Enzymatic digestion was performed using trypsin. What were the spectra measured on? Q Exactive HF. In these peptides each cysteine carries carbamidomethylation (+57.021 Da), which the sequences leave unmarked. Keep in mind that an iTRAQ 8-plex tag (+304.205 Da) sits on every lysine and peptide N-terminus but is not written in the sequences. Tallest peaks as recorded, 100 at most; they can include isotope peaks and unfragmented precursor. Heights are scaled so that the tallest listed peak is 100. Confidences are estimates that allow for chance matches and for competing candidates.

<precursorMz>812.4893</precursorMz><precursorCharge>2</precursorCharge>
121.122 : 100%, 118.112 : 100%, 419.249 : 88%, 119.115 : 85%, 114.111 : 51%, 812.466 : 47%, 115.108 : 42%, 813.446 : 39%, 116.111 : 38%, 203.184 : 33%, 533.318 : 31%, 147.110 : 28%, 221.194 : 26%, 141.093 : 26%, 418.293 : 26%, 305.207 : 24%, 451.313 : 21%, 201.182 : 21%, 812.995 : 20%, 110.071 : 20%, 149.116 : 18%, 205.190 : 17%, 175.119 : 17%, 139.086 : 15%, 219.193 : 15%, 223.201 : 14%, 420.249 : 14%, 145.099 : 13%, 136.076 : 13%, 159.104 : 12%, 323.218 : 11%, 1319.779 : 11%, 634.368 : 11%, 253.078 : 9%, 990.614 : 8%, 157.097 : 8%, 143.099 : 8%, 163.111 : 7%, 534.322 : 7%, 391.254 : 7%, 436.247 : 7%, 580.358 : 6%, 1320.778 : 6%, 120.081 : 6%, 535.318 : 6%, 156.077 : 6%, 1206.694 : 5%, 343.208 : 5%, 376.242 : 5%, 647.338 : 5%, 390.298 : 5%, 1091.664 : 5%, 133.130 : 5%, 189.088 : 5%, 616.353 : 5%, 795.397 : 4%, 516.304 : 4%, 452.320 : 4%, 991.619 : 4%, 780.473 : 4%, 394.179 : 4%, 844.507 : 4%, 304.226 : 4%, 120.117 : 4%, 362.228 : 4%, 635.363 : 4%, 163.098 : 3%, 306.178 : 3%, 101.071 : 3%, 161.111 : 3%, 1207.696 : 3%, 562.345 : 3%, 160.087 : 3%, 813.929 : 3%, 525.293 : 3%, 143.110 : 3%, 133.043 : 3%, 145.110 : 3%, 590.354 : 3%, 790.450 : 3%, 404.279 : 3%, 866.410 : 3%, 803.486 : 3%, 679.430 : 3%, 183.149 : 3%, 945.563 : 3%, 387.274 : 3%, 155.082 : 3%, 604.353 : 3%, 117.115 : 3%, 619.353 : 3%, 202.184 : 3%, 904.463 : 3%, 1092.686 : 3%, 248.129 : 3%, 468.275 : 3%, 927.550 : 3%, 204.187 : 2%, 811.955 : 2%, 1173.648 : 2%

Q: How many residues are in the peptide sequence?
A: It has 9 residues.

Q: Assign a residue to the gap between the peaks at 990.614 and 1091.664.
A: The peaks are 101.050 apart, matching threonine (T) with residue mass 101.048.

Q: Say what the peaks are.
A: 114.111 tag reporter; 115.108 tag reporter; 116.111 tag reporter; 117.115 tag reporter; 118.112 tag reporter; 119.115 tag reporter; 120.117 tag reporter; 121.122 tag reporter; 390.298 a1; 418.293 b1; 451.313 y1; 452.320 y1 iso1; 533.318 b2; 534.322 b2 iso1; 562.345 y2-H2O; 580.358 y2; 616.353 b3-H2O; 634.368 b3; 679.430 y3; 780.473 y4; 803.486 p-H2O^2; 844.507 b5; 927.550 b6-H2O; 945.563 b6; 990.614 y6; 991.619 y6 iso1; 1091.664 y7; 1173.648 b8; 1206.694 y8; 1207.696 y8 iso1

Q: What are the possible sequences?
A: IDTPLTVEK
Confidence: 99%